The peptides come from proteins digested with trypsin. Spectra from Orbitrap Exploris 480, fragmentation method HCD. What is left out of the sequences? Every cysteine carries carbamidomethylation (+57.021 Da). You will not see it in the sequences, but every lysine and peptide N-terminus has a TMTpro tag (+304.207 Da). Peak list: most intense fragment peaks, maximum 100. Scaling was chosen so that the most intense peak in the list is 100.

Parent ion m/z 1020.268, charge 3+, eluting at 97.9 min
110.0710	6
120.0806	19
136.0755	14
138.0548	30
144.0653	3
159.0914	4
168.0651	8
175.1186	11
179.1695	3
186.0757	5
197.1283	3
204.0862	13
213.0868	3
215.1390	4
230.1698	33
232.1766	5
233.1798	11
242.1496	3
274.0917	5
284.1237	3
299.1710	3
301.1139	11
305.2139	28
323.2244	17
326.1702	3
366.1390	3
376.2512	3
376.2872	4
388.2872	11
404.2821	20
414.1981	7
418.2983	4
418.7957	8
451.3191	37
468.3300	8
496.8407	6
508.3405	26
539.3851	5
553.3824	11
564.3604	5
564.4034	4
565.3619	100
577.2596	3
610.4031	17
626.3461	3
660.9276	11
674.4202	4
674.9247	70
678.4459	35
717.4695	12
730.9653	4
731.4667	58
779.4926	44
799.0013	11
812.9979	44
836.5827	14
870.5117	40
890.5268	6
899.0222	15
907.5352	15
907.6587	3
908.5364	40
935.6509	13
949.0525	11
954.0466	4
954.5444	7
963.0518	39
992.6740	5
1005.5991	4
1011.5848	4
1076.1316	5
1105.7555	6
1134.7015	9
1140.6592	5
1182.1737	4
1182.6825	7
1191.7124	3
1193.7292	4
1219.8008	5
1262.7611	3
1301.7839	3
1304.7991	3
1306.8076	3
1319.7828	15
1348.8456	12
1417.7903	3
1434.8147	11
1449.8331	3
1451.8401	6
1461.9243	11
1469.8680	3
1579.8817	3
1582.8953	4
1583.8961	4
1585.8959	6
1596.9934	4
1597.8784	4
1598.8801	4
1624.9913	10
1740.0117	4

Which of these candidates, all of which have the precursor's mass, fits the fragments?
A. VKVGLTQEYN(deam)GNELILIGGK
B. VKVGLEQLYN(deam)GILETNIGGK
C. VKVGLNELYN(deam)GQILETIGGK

VKVGLNELYN(deam)GQILETIGGK, choice C.

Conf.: 99%
Assignments: 136.0755 (imm Y); 197.1283 (internal TI-H2O); 215.1390 (internal TI); 242.1496 (internal QI); 299.1710 (internal GQI); 301.1139 (internal N(deam)GQ); 305.2139 (intact tag); 376.2872 (a1); 404.2821 (b1); 414.1981 (internal GLNE); 418.7957 (b2++); 451.3191 (y1); 468.3300 (b3++); 496.8407 (b4++); 508.3405 (y2); 553.3824 (b5++); 565.3619 (y3); 610.4031 (b6++); 674.9247 (b7++); 678.4459 (y4); 731.4667 (b8++); 779.4926 (y5); 812.9979 (b9++); 836.5827 (b2); 870.5117 (b10++); 890.5268 (y6-H2O); 899.0222 (b11++); 907.6587 (a3); 908.5364 (y6); 935.6509 (b3); 954.0466 (b12-H2O++); 954.5444 (b12-NH3++); 963.0518 (b12++); 992.6740 (b4); 1076.1316 (b14++); 1105.7555 (b5); 1134.7015 (y8); 1140.6592 (b15++); 1182.1737 (b16-H2O++); 1182.6825 (b16-H2O++ 13C); 1219.8008 (b6); 1262.7611 (y9); 1301.7839 (y10-H2O); 1319.7828 (y10); 1348.8456 (b7); 1417.7903 (y11-NH3); 1434.8147 (y11); 1461.9243 (b8); 1596.9934 (a9); 1597.8784 (y12); 1598.8801 (y12 13C); 1624.9913 (b9); 1740.0117 (b10)